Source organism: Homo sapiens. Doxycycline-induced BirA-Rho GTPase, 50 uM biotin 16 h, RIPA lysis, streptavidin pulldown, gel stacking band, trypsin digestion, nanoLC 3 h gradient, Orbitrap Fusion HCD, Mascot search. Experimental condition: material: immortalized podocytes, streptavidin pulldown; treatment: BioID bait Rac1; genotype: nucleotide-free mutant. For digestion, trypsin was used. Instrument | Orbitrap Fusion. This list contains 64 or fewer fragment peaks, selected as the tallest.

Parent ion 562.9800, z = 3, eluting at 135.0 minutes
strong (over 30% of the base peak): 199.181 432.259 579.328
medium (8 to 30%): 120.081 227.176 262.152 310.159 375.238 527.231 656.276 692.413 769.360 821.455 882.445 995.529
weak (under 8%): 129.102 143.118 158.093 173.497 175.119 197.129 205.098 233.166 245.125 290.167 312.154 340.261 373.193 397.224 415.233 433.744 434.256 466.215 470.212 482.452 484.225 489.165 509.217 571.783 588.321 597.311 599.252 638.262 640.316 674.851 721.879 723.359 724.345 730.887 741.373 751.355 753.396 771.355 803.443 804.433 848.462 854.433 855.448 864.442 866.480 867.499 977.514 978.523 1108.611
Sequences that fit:
1. LIIGDK[Biotin]EIFGISR, good
Modifications: biotinylation on K6; Elemental formula: C77H127N19O21S; Calculated mass: 1685.9175 Da; Precursor mass error: +0.4 ppm; Matched intensity: 78%; Backbone bonds with an ion: 10 of 12; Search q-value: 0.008; Protein: Bifunctional ligase/repressor BirA (birA, P06709); Protein positions: 278-290; Order not fixed by the main ion series: G4-D5
Identified fragments:
579.328: y5
432.259: y4
199.181: a2
120.081: imm F
692.413: y6
227.176: b2
995.529: b7
821.455: y7
262.152: y2
656.276: GDK[Biotin]E internal
527.231: GDK[Biotin] internal
375.238: y3
175.119: y1
245.125: y2-NH3
640.316: IGDK[Biotin] internal
730.887: y11++
866.480: b6
290.167: y5++
599.252: DK[Biotin]E internal
484.225: K[Biotin]E internal
470.212: DK[Biotin] internal
978.523: b7-H2O isotope
977.514: b7-H2O
205.098: FG internal
588.321: y8++
803.443: y7-H2O
597.311: K[Biotin]EI internal
466.215: K[Biotin]E-H2O internal
340.261: b3
721.879: y11-H2O++
415.233: y4-NH3
1108.611: b8
804.433: y7-NH3
433.744: b6++
158.093: y1-NH3